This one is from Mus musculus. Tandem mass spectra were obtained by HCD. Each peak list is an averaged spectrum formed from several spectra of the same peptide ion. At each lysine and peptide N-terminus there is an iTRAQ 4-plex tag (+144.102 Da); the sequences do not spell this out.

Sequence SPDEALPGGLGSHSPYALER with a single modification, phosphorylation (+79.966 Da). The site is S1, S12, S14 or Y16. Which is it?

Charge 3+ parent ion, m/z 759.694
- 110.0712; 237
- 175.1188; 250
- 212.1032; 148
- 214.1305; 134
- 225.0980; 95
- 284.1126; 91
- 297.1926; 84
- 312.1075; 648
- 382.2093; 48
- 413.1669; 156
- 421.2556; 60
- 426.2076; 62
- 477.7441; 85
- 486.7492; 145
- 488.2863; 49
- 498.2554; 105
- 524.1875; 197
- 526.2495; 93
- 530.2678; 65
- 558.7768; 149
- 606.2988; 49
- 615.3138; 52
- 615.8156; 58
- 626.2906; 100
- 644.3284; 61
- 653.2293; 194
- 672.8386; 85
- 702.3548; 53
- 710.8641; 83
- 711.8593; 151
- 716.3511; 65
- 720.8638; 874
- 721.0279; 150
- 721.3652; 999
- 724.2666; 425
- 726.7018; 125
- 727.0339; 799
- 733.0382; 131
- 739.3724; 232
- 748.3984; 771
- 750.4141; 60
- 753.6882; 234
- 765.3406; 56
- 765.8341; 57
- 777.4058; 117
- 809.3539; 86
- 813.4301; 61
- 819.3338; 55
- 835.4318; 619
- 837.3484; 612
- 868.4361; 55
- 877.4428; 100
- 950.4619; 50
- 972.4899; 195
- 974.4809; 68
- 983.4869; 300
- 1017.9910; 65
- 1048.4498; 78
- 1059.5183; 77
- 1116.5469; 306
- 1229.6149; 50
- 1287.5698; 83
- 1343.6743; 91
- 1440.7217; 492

With the modification at S1, the peptide reads S(+79.97)PDEALPGGLGSHSPYALER. The modification must be on S1, not on S12, to fit b1 at 312.1075, y14²⁺ at 720.8638 and b6 at 837.3484. Looking at b1 at 312.1075, y14²⁺ at 720.8638 and y7 at 835.4318, the match is with S1, not with S14. Agreement with b1 at 312.1075, y14²⁺ at 720.8638 and y6 at 748.3984 is found for S1 but not for Y16.

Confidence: high, 99%
Peak assignments: immonium H 110.0712; y1 175.1188; internal PGG 212.1032; internal SH 225.0980; a1 284.1126; b1 312.1075; internal PGGLG 382.2093; internal PDEA 413.1669; b3-H3PO4 426.2076; y8-H2O²⁺ 477.7441; y8²⁺ 486.7492; y4 488.2863; b3 524.1875; internal PDEAL 526.2495; y9²⁺ 530.2678; y10²⁺ 558.7768; y11²⁺ 615.3138; y11²⁺ iso1 615.8156; b5-H3PO4 626.2906; b4 653.2293; b13-H3PO4²⁺ 672.8386; y14-H2O²⁺ 711.8593; b14-H3PO4²⁺ 716.3511; y14²⁺ 720.8638; y14²⁺ iso1 721.3652; b5 724.2666; parent-H3PO4³⁺ 727.0339; b6-H3PO4 739.3724; y6 748.3984; parent-H2O³⁺ 753.6882; b14²⁺ 765.3406; b14²⁺ iso1 765.8341; y15²⁺ 777.4058; a6 809.3539; b6-H2O 819.3338; y7 835.4318; b6 837.3484; y17-H2O²⁺ 868.4361; y17²⁺ 877.4428; b9-H3PO4 950.4619; y8 972.4899; y19-H2O²⁺ 974.4809; y19²⁺ 983.4869; b9 1048.4498; y9 1059.5183; y10 1116.5469; y11 1229.6149; b12-H2O 1287.5698; y13 1343.6743; y14 1440.7217